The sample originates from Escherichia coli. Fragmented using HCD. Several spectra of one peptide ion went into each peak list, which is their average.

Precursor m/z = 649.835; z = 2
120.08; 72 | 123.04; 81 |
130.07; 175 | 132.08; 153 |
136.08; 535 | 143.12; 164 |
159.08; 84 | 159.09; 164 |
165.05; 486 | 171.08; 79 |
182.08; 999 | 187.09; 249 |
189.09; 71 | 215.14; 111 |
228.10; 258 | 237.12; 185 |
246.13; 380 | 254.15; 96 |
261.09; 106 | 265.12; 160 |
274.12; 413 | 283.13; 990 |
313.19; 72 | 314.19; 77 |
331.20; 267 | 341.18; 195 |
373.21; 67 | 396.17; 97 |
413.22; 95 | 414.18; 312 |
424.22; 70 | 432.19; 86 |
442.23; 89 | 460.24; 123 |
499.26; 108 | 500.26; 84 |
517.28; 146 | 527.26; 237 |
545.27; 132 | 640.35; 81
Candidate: SWTGLISTGITY
ID confidence: 0.90
Modified residues: none
Chemical formula: C60H91N13O19
Share of listed intensity explained: 60%
Bonds covered: 5 of 11
From protein: MltA-interacting protein (mipA, P0A908)
Position in protein: 235-246
Taxon: Escherichia coli
Order not shown by the fragments: S1-W2, T3-G4, I6-I10
Peak assignments:
136.08	Imm-Y
159.08	int. TG
159.09	Imm-W
171.08	int. ST-H2O
182.08	y1
189.09	int. ST
215.14	int. IT
246.13	a2
265.12	y2-H2O
274.12	b2
283.13	y2
373.21	int. TGIT
414.18	b4-H2O
432.19	b4
517.28	a5
527.26	b5-H2O
545.27	b5
640.35	b6-H2O